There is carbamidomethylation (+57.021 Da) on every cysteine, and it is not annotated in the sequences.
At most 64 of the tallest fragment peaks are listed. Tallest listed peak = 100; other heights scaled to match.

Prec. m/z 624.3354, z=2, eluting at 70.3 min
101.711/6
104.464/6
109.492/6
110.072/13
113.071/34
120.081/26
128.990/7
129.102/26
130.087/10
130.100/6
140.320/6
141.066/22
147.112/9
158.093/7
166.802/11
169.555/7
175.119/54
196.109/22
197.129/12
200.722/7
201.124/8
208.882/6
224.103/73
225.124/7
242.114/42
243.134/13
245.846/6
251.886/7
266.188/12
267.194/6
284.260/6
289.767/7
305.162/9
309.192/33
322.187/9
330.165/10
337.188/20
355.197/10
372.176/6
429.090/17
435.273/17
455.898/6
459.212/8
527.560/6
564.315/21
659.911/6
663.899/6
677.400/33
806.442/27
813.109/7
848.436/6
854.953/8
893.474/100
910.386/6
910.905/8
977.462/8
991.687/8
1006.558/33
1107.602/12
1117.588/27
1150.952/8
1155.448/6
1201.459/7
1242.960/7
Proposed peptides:
#1 [+43.0058]-PTLSEIELFR | 99%
Modifications: carbamylation on the N-terminus
Calculated mass: 1246.6558 Da
Matched intensity: 61%
Source protein: U5 small nuclear ribonucleoprotein 200 kDa helicase (SNRNP200, O75643)
Position in protein: 1007-1016
Observed mass: 1246.656 Da
Residues the ladder does not order: none
Peak annotations: 175.119 y1+; 322.187 y2+; 435.273 y3+; 564.315 y4+; 677.400 y5+; 806.442 y6+; 893.474 y7+; 1006.558 y8+; 1107.602 y9+; 141.066 b1+; 242.114 b2+; 355.197 b3+; 158.093 y1-NH3+; 305.162 y2-NH3+; 224.103 b2-H2O+; 337.188 b3-H2O+; 113.071 a1+; 201.124 internal LS; 225.124 internal EI-H2O; 243.134 internal EI; 330.165 internal LSE; 372.176 internal EIE; 459.212 internal SEIE; 120.081 immonium F

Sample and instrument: organism=Homo sapiens. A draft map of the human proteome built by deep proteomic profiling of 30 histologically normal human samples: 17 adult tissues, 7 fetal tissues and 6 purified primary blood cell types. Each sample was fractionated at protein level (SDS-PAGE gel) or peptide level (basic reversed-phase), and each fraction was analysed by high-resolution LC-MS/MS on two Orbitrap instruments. Conditions of this sample: clinical group: histologically normal; time: adult; material: CD4+ T cells; extract: basic reversed-phase peptide fractionation; method: basic reversed-phase fractionation, LTQ Orbitrap Velos; fraction: 22. Digestion: trypsin. These are HCD spectra.